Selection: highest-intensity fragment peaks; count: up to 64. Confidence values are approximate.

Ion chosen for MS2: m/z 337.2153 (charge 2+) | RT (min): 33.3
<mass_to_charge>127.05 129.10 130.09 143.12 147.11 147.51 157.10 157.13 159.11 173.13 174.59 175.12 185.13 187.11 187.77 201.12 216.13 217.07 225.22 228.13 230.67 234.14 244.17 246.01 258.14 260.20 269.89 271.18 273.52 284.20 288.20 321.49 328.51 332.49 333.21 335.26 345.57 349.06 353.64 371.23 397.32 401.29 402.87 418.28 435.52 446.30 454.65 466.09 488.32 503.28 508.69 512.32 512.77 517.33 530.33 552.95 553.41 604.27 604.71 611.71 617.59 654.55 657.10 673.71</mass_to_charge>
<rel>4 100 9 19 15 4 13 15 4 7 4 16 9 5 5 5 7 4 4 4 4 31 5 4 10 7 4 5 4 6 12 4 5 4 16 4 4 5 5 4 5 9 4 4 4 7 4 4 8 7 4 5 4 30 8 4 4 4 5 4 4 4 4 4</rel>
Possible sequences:
1. GVALVSK - 99%
Formula: C30H56N8O9; Precursor mass error: -1.5 ppm; Explained intensity: 51%; Bond coverage: 5 of 6; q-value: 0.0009; Species: Chlamydomonas reinhardtii; Order taken from the database: G1-V2
Fragment ions: 147.11 is y1; 234.14 is y2; 333.21 is y3; 446.30 is y4; 517.33 is y5; 157.10 is b2; 228.13 is b3; 130.09 is y1-17; 216.13 is y2-18; 129.10 is a2; 157.13 is int AL-28; 159.11 is int VS-28; 185.13 is int AL; 187.11 is int VS; 284.20 is int VAL; 371.23 is int ALVS

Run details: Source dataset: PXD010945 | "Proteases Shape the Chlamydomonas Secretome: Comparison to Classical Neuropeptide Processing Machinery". Species sampled: Chlamydomonas reinhardtii. Conditions of this sample: material: soluble secretome of mating gametes; extract: SDS-PAGE gel slice, tryptic digest. Protease: trypsin. Acquisition instrument: Orbitrap Fusion.